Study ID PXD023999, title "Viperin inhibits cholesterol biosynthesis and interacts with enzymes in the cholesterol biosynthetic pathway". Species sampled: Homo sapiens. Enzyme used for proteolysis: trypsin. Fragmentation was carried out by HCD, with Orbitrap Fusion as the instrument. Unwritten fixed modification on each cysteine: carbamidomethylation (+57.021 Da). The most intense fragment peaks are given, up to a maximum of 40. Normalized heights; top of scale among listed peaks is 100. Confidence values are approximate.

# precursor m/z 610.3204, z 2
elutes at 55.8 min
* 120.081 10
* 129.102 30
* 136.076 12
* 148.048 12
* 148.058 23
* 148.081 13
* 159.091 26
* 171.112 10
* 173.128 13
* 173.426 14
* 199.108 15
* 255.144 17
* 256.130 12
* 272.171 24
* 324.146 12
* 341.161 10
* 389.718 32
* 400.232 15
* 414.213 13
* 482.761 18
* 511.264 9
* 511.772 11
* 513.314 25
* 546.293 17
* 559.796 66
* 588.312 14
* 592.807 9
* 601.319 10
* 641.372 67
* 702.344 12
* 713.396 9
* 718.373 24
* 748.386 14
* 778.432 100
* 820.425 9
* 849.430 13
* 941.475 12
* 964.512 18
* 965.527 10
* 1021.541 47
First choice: TPGWHQLQPR, secure, 99%
Modified residues: none
Elemental formula: C55H82N18O14
Calculated mass: 1218.6258 Da
Explained intensity: 65%
Residues whose order the peaks leave open: P9-R10
Explained peaks:
m/z 272.171: y2 +PR
m/z 400.232: y3 +Q
m/z 513.314: y4 +L
m/z 641.372: y5 +Q
m/z 778.432: y6 +H
m/z 389.718: y6(2+)
m/z 964.512: y7 +W
m/z 482.761: y7(2+)
m/z 1021.541: y8 +G
m/z 511.264: y8(2+)
m/z 559.796: y9(2+) +P
m/z 199.108: b2 +TP
m/z 256.130: b3 +G
m/z 255.144: y2-17
m/z 171.112: a2
m/z 601.319: p-18(2+)
m/z 324.146: int(WH)
m/z 341.161: int(PGW)
m/z 159.091: Imm-W